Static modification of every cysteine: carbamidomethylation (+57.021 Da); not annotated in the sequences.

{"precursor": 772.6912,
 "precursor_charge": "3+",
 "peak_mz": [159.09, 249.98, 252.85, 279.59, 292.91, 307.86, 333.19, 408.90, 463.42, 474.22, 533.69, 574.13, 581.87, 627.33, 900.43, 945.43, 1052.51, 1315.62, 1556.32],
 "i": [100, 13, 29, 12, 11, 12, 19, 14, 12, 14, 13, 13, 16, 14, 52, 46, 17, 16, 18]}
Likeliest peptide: QSIEDPAGFWGEVASDFFWK
How sure: low
Neutral mass: 2315.052 Da
Labelled peaks:
159.09 immonium W
333.19 y2
627.33 y4
900.43 y7
945.43 b9

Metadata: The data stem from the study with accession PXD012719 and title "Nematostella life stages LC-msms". Species sampled: Nematostella vectensis. Protein digestion was performed with trypsin. Acquired on Q Exactive. Processing: isotope clusters collapsed and converted to charge 1; other peaks left as measured.